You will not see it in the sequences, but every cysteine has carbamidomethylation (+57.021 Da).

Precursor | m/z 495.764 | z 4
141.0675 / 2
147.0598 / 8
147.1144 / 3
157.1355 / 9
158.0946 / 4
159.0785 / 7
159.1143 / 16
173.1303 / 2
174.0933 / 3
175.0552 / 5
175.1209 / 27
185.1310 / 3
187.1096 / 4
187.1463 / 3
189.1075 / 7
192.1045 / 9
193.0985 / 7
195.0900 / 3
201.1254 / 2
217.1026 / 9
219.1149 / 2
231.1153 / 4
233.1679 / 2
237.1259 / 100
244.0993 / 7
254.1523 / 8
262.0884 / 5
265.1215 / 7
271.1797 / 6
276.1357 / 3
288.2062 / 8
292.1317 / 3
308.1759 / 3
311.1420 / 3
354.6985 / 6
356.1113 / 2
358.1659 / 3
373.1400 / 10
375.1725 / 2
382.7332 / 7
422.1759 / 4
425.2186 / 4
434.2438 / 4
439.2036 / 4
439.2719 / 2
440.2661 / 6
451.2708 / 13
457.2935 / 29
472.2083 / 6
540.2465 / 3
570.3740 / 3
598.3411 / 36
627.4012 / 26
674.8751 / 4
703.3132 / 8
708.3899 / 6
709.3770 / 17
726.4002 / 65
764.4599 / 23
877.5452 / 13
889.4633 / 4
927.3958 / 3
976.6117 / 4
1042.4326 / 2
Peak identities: 158.0946: y1-NH3, 175.1209: y1, 187.1463: a2, 308.1759: IHG internal, 358.1659: EEV internal, 373.1400: NEE internal, 375.1725: b3, 382.7332: y7^2+, 439.2719: y8^2+, 440.2661: y4-NH3, 457.2935: y4, 472.2083: VNEE internal, 570.3740: y5, 627.4012: y6, 674.8751: y12^2+, 764.4599: y7, 877.5452: y8, 976.6117: y9
Leading candidate: TICASVNEEVIHGIPGKR, probability 0.99
Chemical formula: C84H142N26O27S; Matched intensity: 29%; Precursor neutral mass: 1979.027 Da; Order not fixed by the main ion series: T1-C3, A4-V6, N7-E9, P15-K17

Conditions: The sample was obtained from Borreliella burgdorferi. The sample: strain: B31; time: stationary phase; method: Q Exactive.